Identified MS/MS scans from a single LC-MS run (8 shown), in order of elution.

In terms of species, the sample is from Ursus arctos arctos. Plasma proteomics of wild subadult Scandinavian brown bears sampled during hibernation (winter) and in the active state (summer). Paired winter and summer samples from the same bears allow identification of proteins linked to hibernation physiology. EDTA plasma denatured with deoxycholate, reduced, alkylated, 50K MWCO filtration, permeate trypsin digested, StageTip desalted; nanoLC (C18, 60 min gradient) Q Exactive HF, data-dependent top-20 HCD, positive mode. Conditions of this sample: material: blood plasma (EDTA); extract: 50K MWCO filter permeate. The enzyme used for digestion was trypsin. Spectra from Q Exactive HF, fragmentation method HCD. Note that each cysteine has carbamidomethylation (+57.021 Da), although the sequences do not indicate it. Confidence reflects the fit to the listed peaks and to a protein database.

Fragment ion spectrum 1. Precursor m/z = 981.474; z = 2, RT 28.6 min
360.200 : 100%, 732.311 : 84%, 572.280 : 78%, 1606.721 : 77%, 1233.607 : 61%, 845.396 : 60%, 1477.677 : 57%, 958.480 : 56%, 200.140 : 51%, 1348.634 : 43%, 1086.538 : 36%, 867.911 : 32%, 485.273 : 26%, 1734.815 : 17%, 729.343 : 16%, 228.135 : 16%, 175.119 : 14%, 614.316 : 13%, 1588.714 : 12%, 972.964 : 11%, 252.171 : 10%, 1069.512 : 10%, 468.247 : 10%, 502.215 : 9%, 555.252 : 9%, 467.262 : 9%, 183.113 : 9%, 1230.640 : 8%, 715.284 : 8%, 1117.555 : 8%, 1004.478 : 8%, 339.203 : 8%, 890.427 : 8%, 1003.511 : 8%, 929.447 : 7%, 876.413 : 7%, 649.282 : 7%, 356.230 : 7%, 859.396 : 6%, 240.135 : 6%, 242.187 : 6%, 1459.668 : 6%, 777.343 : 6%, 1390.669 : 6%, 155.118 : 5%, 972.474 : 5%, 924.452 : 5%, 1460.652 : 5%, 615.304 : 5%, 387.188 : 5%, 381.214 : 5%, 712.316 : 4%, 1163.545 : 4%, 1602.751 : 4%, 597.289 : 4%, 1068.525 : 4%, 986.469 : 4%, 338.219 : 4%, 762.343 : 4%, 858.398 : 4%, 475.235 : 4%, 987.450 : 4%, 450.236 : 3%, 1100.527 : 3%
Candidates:
* NLKEEDFQLLCPDGQR, confident, 99%
Calculated monoisotopic mass: 1960.9313 Da
Fragment annotation:
360.200 : 100% (y3), 732.311 : 84% (y6), 572.280 : 78% (y5), 1606.721 : 77% (y13), 1233.607 : 61% (y10), 845.396 : 60% (y7), 1477.677 : 57% (y12), 958.480 : 56% (y8), 200.140 : 51% (a2), 1348.634 : 43% (y11), 1086.538 : 36% (y9), 867.911 : 32% (y14++), 485.273 : 26% (b4), 1734.815 : 17% (y14), 729.343 : 16% (b6), 228.135 : 16% (b2), 175.119 : 14% (y1), 614.316 : 13% (b5), 1588.714 : 12% (y13-H2O), 972.964 : 11% (precursor-NH3++), 252.171 : 10% (n/a), 1069.512 : 10% (y9-NH3), 468.247 : 10% (b4-NH3), 502.215 : 9% (internal-KEED), 555.252 : 9% (y5-NH3), 467.262 : 9% (b4-H2O), 183.113 : 9% (n/a), 1230.640 : 8% (b10), 715.284 : 8% (y6-NH3), 1117.555 : 8% (b9), 1004.478 : 8% (b8), 339.203 : 8% (b3-NH3), 890.427 : 8% (n/a), 1003.511 : 8% (n/a), 929.447 : 7% (n/a), 876.413 : 7% (b7), 649.282 : 7% (n/a), 356.230 : 7% (b3), 859.396 : 6% (n/a), 240.135 : 6% (n/a), 242.187 : 6% (internal-LK), 1459.668 : 6% (y12-H2O), 777.343 : 6% (n/a), 1390.669 : 6% (b11), 155.118 : 5% (n/a), 972.474 : 5% (precursor-H2O++), 924.452 : 5% (y15++), 1460.652 : 5% (y12-NH3), 615.304 : 5% (n/a), 387.188 : 5% (internal-KEE), 381.214 : 5% (n/a), 712.316 : 4% (b6-NH3), 1163.545 : 4% (n/a), 1602.751 : 4% (b13), 597.289 : 4% (b5-NH3), 1068.525 : 4% (y9-H2O), 986.469 : 4% (b8-H2O), 338.219 : 4% (b3-H2O), 762.343 : 4% (n/a), 858.398 : 4% (b7-H2O), 475.235 : 4% (n/a), 987.450 : 4% (b8-NH3), 450.236 : 3% (n/a), 1100.527 : 3% (b9-NH3)

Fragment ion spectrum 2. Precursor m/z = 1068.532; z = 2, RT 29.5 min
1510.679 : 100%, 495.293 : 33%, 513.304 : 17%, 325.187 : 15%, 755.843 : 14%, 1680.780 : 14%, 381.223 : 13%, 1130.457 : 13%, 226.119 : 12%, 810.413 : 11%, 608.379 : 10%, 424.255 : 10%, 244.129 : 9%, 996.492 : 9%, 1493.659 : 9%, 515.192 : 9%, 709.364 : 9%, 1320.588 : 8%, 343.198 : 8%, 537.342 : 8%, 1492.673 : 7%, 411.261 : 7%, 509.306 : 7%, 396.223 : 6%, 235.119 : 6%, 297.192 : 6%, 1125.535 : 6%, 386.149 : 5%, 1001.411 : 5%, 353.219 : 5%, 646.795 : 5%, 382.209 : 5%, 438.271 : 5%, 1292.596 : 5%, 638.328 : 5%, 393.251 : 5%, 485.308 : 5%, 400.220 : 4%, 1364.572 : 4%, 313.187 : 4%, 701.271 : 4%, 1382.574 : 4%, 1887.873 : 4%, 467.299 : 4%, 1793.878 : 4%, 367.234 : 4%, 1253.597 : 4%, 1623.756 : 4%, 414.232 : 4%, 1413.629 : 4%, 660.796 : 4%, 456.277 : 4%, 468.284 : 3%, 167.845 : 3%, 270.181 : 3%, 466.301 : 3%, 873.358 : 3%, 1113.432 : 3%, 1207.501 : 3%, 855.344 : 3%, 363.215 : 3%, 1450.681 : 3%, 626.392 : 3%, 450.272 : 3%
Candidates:
* AATVLGIPCQEWTAQEPHK, confident, 99%
Calculated monoisotopic mass: 2135.0470 Da
Fragment annotation:
1510.679 : 100% (y12), 495.293 : 33% (b6-H2O), 513.304 : 17% (b6), 325.187 : 15% (b4-H2O), 755.843 : 14% (y12++), 1680.780 : 14% (y14), 381.223 : 13% (y3), 1130.457 : 13% (n/a), 226.119 : 12% (b3-H2O), 810.413 : 11% (y7), 608.379 : 10% (b7-H2O), 424.255 : 10% (n/a), 244.129 : 9% (b3), 996.492 : 9% (y8), 1493.659 : 9% (y12-NH3), 515.192 : 9% (internal-PCQE), 709.364 : 9% (y6), 1320.588 : 8% (n/a), 343.198 : 8% (b4), 537.342 : 8% (n/a), 1492.673 : 7% (y12-H2O), 411.261 : 7% (n/a), 509.306 : 7% (n/a), 396.223 : 6% (n/a), 235.119 : 6% (internal-PH), 297.192 : 6% (n/a), 1125.535 : 6% (y9), 386.149 : 5% (internal-PCQ), 1001.411 : 5% (n/a), 353.219 : 5% (n/a), 646.795 : 5% (n/a), 382.209 : 5% (n/a), 438.271 : 5% (b5-H2O), 1292.596 : 5% (n/a), 638.328 : 5% (y5), 393.251 : 5% (n/a), 485.308 : 5% (a6), 400.220 : 4% (n/a), 1364.572 : 4% (n/a), 313.187 : 4% (n/a), 701.271 : 4% (internal-PCQEW), 1382.574 : 4% (n/a), 1887.873 : 4% (n/a), 467.299 : 4% (n/a), 1793.878 : 4% (y15), 367.234 : 4% (n/a), 1253.597 : 4% (y10), 1623.756 : 4% (y13), 414.232 : 4% (n/a), 1413.629 : 4% (y11), 660.796 : 4% (n/a), 456.277 : 4% (b5), 468.284 : 3% (n/a), 167.845 : 3% (n/a), 270.181 : 3% (internal-VLG), 466.301 : 3% (n/a), 873.358 : 3% (n/a), 1113.432 : 3% (n/a), 1207.501 : 3% (n/a), 855.344 : 3% (n/a), 363.215 : 3% (y3-H2O), 1450.681 : 3% (n/a), 626.392 : 3% (b7), 450.272 : 3% (n/a)

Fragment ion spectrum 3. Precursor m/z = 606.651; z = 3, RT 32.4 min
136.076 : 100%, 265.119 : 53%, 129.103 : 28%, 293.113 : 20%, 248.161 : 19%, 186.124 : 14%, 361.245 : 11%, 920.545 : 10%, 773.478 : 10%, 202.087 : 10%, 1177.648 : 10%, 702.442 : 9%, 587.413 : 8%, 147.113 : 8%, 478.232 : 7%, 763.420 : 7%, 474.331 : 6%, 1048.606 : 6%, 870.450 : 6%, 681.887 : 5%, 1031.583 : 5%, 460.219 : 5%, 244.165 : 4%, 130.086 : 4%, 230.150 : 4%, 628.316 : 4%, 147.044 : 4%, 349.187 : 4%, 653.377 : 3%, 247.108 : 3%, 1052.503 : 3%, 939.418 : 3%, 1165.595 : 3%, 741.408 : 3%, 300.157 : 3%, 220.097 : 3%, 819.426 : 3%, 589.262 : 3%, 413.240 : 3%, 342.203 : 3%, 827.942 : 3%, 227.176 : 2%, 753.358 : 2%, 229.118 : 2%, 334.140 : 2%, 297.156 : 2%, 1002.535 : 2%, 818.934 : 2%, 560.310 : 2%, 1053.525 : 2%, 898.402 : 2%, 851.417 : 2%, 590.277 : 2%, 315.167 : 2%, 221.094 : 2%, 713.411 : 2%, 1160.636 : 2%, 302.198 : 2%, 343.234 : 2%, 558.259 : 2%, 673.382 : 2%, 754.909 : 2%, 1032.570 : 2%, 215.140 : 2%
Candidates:
* YEYGKEQFADLLLTK, confident, 99%
Calculated monoisotopic mass: 1816.9247 Da
Fragment annotation:
136.076 : 100% (immonium Y), 265.119 : 53% (a2), 129.103 : 28% (y1-H2O), 293.113 : 20% (b2), 248.161 : 19% (y2), 186.124 : 14% (internal-GK), 361.245 : 11% (y3), 920.545 : 10% (y8), 773.478 : 10% (y7), 202.087 : 10% (n/a), 1177.648 : 10% (y10), 702.442 : 9% (y6), 587.413 : 8% (y5), 147.113 : 8% (y1), 478.232 : 7% (internal-EYGK), 763.420 : 7% (y13++), 474.331 : 6% (y4), 1048.606 : 6% (y9), 870.450 : 6% (n/a), 681.887 : 5% (y12++), 1031.583 : 5% (y9-NH3), 460.219 : 5% (n/a), 244.165 : 4% (n/a), 130.086 : 4% (y1-NH3), 230.150 : 4% (y2-H2O), 628.316 : 4% (n/a), 147.044 : 4% (n/a), 349.187 : 4% (internal-YGK), 653.377 : 3% (y11++), 247.108 : 3% (n/a), 1052.503 : 3% (n/a), 939.418 : 3% (n/a), 1165.595 : 3% (n/a), 741.408 : 3% (n/a), 300.157 : 3% (internal-ADL), 220.097 : 3% (n/a), 819.426 : 3% (y14-NH3++), 589.262 : 3% (n/a), 413.240 : 3% (internal-ADLL), 342.203 : 3% (internal-DLL), 827.942 : 3% (y14++), 227.176 : 2% (internal-LL), 753.358 : 2% (n/a), 229.118 : 2% (internal-DL), 334.140 : 2% (internal-FAD), 297.156 : 2% (internal-GKE-H2O), 1002.535 : 2% (n/a), 818.934 : 2% (y14-H2O++), 560.310 : 2% (n/a), 1053.525 : 2% (n/a), 898.402 : 2% (b7), 851.417 : 2% (n/a), 590.277 : 2% (n/a), 315.167 : 2% (internal-GKE), 221.094 : 2% (internal-YG), 713.411 : 2% (n/a), 1160.636 : 2% (n/a), 302.198 : 2% (n/a), 343.234 : 2% (y3-H2O), 558.259 : 2% (n/a), 673.382 : 2% (n/a), 754.909 : 2% (y13-NH3++), 1032.570 : 2% (n/a), 215.140 : 2% (internal-LT)

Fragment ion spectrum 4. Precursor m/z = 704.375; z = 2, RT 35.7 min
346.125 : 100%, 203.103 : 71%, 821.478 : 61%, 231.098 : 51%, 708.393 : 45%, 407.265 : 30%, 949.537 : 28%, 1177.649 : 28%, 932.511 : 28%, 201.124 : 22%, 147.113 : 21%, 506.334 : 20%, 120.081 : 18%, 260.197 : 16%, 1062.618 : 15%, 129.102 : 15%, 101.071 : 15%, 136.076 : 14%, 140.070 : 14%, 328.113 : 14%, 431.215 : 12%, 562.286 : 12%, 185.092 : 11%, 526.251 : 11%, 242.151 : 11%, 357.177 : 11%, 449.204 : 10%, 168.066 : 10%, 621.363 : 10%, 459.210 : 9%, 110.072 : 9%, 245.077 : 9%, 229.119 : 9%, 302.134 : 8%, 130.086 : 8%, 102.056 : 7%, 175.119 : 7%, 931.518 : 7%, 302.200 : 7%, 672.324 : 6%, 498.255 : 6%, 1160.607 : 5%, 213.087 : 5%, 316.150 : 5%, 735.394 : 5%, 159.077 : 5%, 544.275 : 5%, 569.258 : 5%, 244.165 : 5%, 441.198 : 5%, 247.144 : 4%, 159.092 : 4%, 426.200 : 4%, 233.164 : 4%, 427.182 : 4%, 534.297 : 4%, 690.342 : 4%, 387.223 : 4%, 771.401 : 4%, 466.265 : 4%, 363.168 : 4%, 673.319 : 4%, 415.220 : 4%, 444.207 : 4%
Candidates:
* TEDLQLSDVFLK, confident, 99%
Calculated monoisotopic mass: 1406.7293 Da
Fragment annotation:
346.125 : 100% (b3), 203.103 : 71% (a2), 821.478 : 61% (y7), 231.098 : 51% (b2), 708.393 : 45% (y6), 407.265 : 30% (y3), 949.537 : 28% (y8), 1177.649 : 28% (y10), 932.511 : 28% (y8-NH3), 201.124 : 22% (internal-LS), 147.113 : 21% (y1), 506.334 : 20% (y4), 120.081 : 18% (immonium F), 260.197 : 16% (y2), 1062.618 : 15% (y9), 129.102 : 15% (y1-H2O), 101.071 : 15% (immonium Q), 136.076 : 14% (n/a), 140.070 : 14% (n/a), 328.113 : 14% (b3-H2O), 431.215 : 12% (a4), 562.286 : 12% (n/a), 185.092 : 11% (n/a), 526.251 : 11% (n/a), 242.151 : 11% (internal-LQ), 357.177 : 11% (internal-DLQ), 449.204 : 10% (internal-SDVF), 168.066 : 10% (n/a), 621.363 : 10% (y5), 459.210 : 9% (b4), 110.072 : 9% (n/a), 245.077 : 9% (internal-ED), 229.119 : 9% (internal-DL), 302.134 : 8% (internal-SDV), 130.086 : 8% (y1-NH3), 102.056 : 7% (immonium E), 175.119 : 7% (n/a), 931.518 : 7% (y8-H2O), 302.200 : 7% (n/a), 672.324 : 6% (n/a), 498.255 : 6% (n/a), 1160.607 : 5% (n/a), 213.087 : 5% (b2-H2O), 316.150 : 5% (internal-LSD), 735.394 : 5% (n/a), 159.077 : 5% (n/a), 544.275 : 5% (n/a), 569.258 : 5% (b5-H2O), 244.165 : 5% (n/a), 441.198 : 5% (b4-H2O), 247.144 : 4% (internal-VF), 159.092 : 4% (n/a), 426.200 : 4% (n/a), 233.164 : 4% (n/a), 427.182 : 4% (n/a), 534.297 : 4% (n/a), 690.342 : 4% (n/a), 387.223 : 4% (n/a), 771.401 : 4% (n/a), 466.265 : 4% (y8-H2O++), 363.168 : 4% (n/a), 673.319 : 4% (n/a), 415.220 : 4% (internal-LSDV), 444.207 : 4% (internal-QLSD)

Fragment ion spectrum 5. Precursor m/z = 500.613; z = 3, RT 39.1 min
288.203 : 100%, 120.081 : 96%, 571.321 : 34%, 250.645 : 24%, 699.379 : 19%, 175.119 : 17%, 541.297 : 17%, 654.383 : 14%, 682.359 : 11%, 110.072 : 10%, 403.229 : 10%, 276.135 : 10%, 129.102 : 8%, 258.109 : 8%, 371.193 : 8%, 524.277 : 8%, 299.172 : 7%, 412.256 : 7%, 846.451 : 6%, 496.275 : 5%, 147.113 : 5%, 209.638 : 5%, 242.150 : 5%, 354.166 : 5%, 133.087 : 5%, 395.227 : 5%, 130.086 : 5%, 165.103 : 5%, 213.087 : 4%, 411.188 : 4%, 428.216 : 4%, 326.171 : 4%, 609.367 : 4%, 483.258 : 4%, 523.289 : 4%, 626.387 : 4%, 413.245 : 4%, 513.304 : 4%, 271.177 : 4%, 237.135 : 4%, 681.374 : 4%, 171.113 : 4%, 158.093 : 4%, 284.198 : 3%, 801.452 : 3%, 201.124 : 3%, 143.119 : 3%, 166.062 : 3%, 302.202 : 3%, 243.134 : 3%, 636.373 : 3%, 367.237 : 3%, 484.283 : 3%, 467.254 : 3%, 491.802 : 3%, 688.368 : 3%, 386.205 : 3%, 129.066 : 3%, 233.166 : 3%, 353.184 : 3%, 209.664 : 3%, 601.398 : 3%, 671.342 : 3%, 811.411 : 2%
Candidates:
* LGLQELFQAPDLR, confident, 99%
Calculated monoisotopic mass: 1498.8144 Da
Fragment annotation:
288.203 : 100% (y2), 120.081 : 96% (immonium F), 571.321 : 34% (y5), 250.645 : 24% (y4++), 699.379 : 19% (y6), 175.119 : 17% (y1), 541.297 : 17% (b5), 654.383 : 14% (b6), 682.359 : 11% (y6-NH3), 110.072 : 10% (n/a), 403.229 : 10% (y3), 276.135 : 10% (internal-FQ), 129.102 : 8% (n/a), 258.109 : 8% (internal-QE), 371.193 : 8% (internal-LQE), 524.277 : 8% (b5-NH3), 299.172 : 7% (internal-GLQ), 412.256 : 7% (b4), 846.451 : 6% (y7), 496.275 : 5% (n/a), 147.113 : 5% (n/a), 209.638 : 5% (n/a), 242.150 : 5% (internal-LQ), 354.166 : 5% (n/a), 133.087 : 5% (n/a), 395.227 : 5% (b4-NH3), 130.086 : 5% (n/a), 165.103 : 5% (n/a), 213.087 : 4% (internal-PD), 411.188 : 4% (n/a), 428.216 : 4% (internal-GLQE), 326.171 : 4% (internal-PDL), 609.367 : 4% (n/a), 483.258 : 4% (y4-NH3), 523.289 : 4% (b5-H2O), 626.387 : 4% (a6), 413.245 : 4% (n/a), 513.304 : 4% (a5), 271.177 : 4% (y2-NH3), 237.135 : 4% (n/a), 681.374 : 4% (y6-H2O), 171.113 : 4% (b2), 158.093 : 4% (y1-NH3), 284.198 : 3% (b3), 801.452 : 3% (b7), 201.124 : 3% (n/a), 143.119 : 3% (a2), 166.062 : 3% (n/a), 302.202 : 3% (n/a), 243.134 : 3% (internal-EL), 636.373 : 3% (b6-H2O), 367.237 : 3% (n/a), 484.283 : 3% (n/a), 467.254 : 3% (n/a), 491.802 : 3% (n/a), 688.368 : 3% (n/a), 386.205 : 3% (y3-NH3), 129.066 : 3% (n/a), 233.166 : 3% (n/a), 353.184 : 3% (internal-LQE-H2O), 209.664 : 3% (n/a), 601.398 : 3% (n/a), 671.342 : 3% (n/a), 811.411 : 2% (n/a)

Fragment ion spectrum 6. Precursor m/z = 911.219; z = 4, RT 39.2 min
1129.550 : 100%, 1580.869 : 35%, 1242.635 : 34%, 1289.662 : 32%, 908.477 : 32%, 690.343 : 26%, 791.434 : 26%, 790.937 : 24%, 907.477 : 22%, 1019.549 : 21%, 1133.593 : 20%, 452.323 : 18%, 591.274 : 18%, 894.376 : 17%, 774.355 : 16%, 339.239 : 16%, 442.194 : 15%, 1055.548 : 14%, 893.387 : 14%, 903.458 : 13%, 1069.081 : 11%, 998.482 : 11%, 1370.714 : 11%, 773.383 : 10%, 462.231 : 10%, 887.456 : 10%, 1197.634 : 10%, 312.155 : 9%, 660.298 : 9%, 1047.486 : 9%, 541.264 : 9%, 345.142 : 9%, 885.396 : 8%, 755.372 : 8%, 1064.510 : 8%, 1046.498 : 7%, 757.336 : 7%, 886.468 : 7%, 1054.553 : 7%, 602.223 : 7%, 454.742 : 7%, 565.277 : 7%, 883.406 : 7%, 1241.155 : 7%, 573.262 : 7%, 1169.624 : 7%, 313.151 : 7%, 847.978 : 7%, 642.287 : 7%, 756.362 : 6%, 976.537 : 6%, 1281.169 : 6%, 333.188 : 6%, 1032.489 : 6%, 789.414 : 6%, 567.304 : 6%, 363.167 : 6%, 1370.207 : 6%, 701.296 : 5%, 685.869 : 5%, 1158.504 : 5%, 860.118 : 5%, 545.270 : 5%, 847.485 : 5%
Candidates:
* EVTFNSLLCPSGAEVSEQLPLKLPENVVEESAR, confident, 99%
Calculated monoisotopic mass: 3640.8294 Da
Fragment annotation:
1129.550 : 100% (y10), 1580.869 : 35% (y14), 1242.635 : 34% (y11), 1289.662 : 32% (y24++), 908.477 : 32% (n/a), 690.343 : 26% (y6), 791.434 : 26% (y14++ M+1), 790.937 : 24% (y14++), 907.477 : 22% (n/a), 1019.549 : 21% (y18++), 1133.593 : 20% (y20++), 452.323 : 18% (internal-LPLK), 591.274 : 18% (b5), 894.376 : 17% (n/a), 774.355 : 16% (n/a), 339.239 : 16% (internal-PLK), 442.194 : 15% (internal-PSGAE), 1055.548 : 14% (n/a), 893.387 : 14% (n/a), 903.458 : 13% (y8), 1069.081 : 11% (y19++), 998.482 : 11% (n/a), 1370.714 : 11% (y12), 773.383 : 10% (b7-H2O), 462.231 : 10% (y4), 887.456 : 10% (b8-NH3), 1197.634 : 10% (y22++), 312.155 : 9% (b3-H2O), 660.298 : 9% (b6-H2O), 1047.486 : 9% (b9-NH3), 541.264 : 9% (internal-PSGAEV), 345.142 : 9% (internal-SEQ), 885.396 : 8% (n/a), 755.372 : 8% (n/a), 1064.510 : 8% (b9), 1046.498 : 7% (b9-H2O), 757.336 : 7% (n/a), 886.468 : 7% (b8-H2O), 1054.553 : 7% (n/a), 602.223 : 7% (n/a), 454.742 : 7% (n/a), 565.277 : 7% (y10++), 883.406 : 7% (n/a), 1241.155 : 7% (y23++), 573.262 : 7% (b5-H2O), 1169.624 : 7% (n/a), 313.151 : 7% (internal-PSGA), 847.978 : 7% (n/a), 642.287 : 7% (n/a), 756.362 : 6% (n/a), 976.537 : 6% (n/a), 1281.169 : 6% (y24-NH3++), 333.188 : 6% (y3), 1032.489 : 6% (y9), 789.414 : 6% (y7), 567.304 : 6% (n/a), 363.167 : 6% (internal-TFN), 1370.207 : 6% (b25++), 701.296 : 5% (n/a), 685.869 : 5% (y12++), 1158.504 : 5% (n/a), 860.118 : 5% (y24+++), 545.270 : 5% (n/a), 847.485 : 5% (y15++)

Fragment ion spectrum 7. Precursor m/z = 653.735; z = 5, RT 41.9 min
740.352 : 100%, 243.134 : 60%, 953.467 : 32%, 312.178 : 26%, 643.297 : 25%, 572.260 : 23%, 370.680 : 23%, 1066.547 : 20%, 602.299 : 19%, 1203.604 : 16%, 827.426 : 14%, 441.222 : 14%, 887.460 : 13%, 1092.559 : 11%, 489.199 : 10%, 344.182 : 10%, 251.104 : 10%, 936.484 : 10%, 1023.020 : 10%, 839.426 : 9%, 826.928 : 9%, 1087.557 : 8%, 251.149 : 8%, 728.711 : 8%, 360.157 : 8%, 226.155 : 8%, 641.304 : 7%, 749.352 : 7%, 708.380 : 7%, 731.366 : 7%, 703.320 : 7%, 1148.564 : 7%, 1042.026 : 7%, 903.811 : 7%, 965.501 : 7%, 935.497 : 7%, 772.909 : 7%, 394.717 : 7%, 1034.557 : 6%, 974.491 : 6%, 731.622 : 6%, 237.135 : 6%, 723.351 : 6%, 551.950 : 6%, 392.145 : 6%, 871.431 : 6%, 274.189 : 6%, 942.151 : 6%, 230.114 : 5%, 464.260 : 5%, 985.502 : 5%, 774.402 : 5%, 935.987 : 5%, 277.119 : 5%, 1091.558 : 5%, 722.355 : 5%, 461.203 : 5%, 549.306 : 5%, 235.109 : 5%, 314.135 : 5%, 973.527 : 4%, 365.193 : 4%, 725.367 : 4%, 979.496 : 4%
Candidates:
* LETPDFELFKDGVTQELVHLNVPAMEHR, confident, 99%
Calculated monoisotopic mass: 3263.6285 Da
Fragment annotation:
740.352 : 100% (y6), 243.134 : 60% (b2), 953.467 : 32% (y8), 312.178 : 26% (y2), 643.297 : 25% (y5), 572.260 : 23% (y4), 370.680 : 23% (y6++), 1066.547 : 20% (y9), 602.299 : 19% (y10++), 1203.604 : 16% (y10), 827.426 : 14% (n/a), 441.222 : 14% (y3), 887.460 : 13% (y15++), 1092.559 : 11% (n/a), 489.199 : 10% (internal-PDFE), 344.182 : 10% (b3), 251.104 : 10% (n/a), 936.484 : 10% (n/a), 1023.020 : 10% (y18++), 839.426 : 9% (y7), 826.928 : 9% (n/a), 1087.557 : 8% (n/a), 251.149 : 8% (internal-HL), 728.711 : 8% (n/a), 360.157 : 8% (internal-PDF), 226.155 : 8% (n/a), 641.304 : 7% (n/a), 749.352 : 7% (internal-PDFELF), 708.380 : 7% (y12++), 731.366 : 7% (n/a), 703.320 : 7% (b6), 1148.564 : 7% (n/a), 1042.026 : 7% (n/a), 903.811 : 7% (y23+++), 965.501 : 7% (y17++), 935.497 : 7% (n/a), 772.909 : 7% (y13++), 394.717 : 7% (n/a), 1034.557 : 6% (n/a), 974.491 : 6% (y25+++), 731.622 : 6% (n/a), 237.135 : 6% (internal-VH), 723.351 : 6% (n/a), 551.950 : 6% (n/a), 392.145 : 6% (internal-DFE), 871.431 : 6% (n/a), 274.189 : 6% (n/a), 942.151 : 6% (b25+++), 230.114 : 5% (internal-TQ), 464.260 : 5% (internal-VHLN), 985.502 : 5% (n/a), 774.402 : 5% (n/a), 935.987 : 5% (n/a), 277.119 : 5% (internal-FE), 1091.558 : 5% (n/a), 722.355 : 5% (n/a), 461.203 : 5% (internal-TPDF), 549.306 : 5% (n/a), 235.109 : 5% (n/a), 314.135 : 5% (internal-TPD), 973.527 : 4% (n/a), 365.193 : 4% (internal-HLN), 725.367 : 4% (n/a), 979.496 : 4% (n/a)

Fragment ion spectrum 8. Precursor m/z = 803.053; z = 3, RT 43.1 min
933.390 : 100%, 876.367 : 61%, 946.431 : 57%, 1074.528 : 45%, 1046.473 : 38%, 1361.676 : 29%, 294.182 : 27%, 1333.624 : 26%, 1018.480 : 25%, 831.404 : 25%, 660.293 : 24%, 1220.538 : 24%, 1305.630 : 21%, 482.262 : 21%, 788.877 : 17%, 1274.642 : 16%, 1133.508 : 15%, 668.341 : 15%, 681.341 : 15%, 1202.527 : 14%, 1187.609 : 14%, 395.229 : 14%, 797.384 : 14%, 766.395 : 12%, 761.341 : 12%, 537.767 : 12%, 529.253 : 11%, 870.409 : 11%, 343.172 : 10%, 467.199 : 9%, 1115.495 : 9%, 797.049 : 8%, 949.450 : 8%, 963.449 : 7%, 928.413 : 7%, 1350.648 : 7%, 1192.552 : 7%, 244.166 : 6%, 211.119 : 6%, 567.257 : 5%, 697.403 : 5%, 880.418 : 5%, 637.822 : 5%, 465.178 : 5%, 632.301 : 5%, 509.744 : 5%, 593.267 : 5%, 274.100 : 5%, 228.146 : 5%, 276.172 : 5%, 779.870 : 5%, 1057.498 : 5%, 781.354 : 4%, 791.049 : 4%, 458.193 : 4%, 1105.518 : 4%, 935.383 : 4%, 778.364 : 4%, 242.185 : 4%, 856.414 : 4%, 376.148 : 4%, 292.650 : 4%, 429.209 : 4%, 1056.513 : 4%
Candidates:
* ARDWMTDGISSLKDYWSTFK, confident, 99%
Calculated monoisotopic mass: 2406.1314 Da
Fragment annotation:
933.390 : 100% (b8), 876.367 : 61% (b7), 946.431 : 57% (y7), 1074.528 : 45% (y8), 1046.473 : 38% (b9), 1361.676 : 29% (y11), 294.182 : 27% (y2), 1333.624 : 26% (b12), 1018.480 : 25% (a9), 831.404 : 25% (y6), 660.293 : 24% (b5), 1220.538 : 24% (b11), 1305.630 : 21% (a12), 482.262 : 21% (y4), 788.877 : 17% (b14++), 1274.642 : 16% (y10), 1133.508 : 15% (b10), 668.341 : 15% (y5), 681.341 : 15% (y11++), 1202.527 : 14% (b11-H2O), 1187.609 : 14% (y9), 395.229 : 14% (y3), 797.384 : 14% (precursor-NH3+++), 766.395 : 12% (y13++), 761.341 : 12% (b6), 537.767 : 12% (y8++), 529.253 : 11% (b4), 870.409 : 11% (b15++), 343.172 : 10% (b3), 467.199 : 9% (b8++), 1115.495 : 9% (b10-H2O), 797.049 : 8% (precursor-H2O+++), 949.450 : 8% (n/a), 963.449 : 7% (b16++), 928.413 : 7% (y7-H2O), 1350.648 : 7% (n/a), 1192.552 : 7% (n/a), 244.166 : 6% (n/a), 211.119 : 6% (b2-NH3), 567.257 : 5% (b10++), 697.403 : 5% (n/a), 880.418 : 5% (n/a), 637.822 : 5% (y10++), 465.178 : 5% (internal-DYW), 632.301 : 5% (a5), 509.744 : 5% (n/a), 593.267 : 5% (n/a), 274.100 : 5% (n/a), 228.146 : 5% (b2), 276.172 : 5% (y2-H2O), 779.870 : 5% (b14-H2O++), 1057.498 : 5% (n/a), 781.354 : 4% (n/a), 791.049 : 4% (n/a), 458.193 : 4% (b8-H2O++), 1105.518 : 4% (a10), 935.383 : 4% (n/a), 778.364 : 4% (n/a), 242.185 : 4% (internal-LK), 856.414 : 4% (n/a), 376.148 : 4% (n/a), 292.650 : 4% (n/a), 429.209 : 4% (n/a), 1056.513 : 4% (y8-H2O)